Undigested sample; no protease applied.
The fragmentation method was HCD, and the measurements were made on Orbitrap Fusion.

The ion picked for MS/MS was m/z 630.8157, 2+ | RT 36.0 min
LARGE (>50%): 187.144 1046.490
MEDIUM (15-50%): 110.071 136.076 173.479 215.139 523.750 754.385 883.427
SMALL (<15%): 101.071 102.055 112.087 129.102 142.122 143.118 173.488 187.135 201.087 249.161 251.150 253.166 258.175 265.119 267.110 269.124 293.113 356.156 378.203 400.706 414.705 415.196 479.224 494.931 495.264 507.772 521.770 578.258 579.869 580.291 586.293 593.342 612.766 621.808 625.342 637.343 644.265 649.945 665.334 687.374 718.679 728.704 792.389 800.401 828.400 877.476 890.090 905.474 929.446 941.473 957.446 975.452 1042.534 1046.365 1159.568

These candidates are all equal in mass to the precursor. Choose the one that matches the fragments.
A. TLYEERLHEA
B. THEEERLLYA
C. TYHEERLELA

Best fit: A
Matched b and y ions by option: 15 for A, 3 for B and 5 for C.

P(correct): 99%
Fragment matches:
356.156,y3
625.342,y5
754.385,y6
883.427,y7
1046.490,y8
523.750,y8(2+)
1159.568,y9
580.291,y9(2+)
215.139,b2
378.203,b3
792.389,b6
905.474,b7
1042.534,b8
521.770,b8(2+)
586.293,b9(2+)
201.087,y2-H2O
187.144,a2
877.476,a7
621.808,prec-H2O(2+)
251.150,int(LH)
265.119,int(YE-CO)
267.110,int(HE)
293.113,int(YE)
415.196,int(EER)
578.258,int(YEER)
102.055,E immonium
110.071,H immonium
112.087,R-NH3 immonium
136.076,Y immonium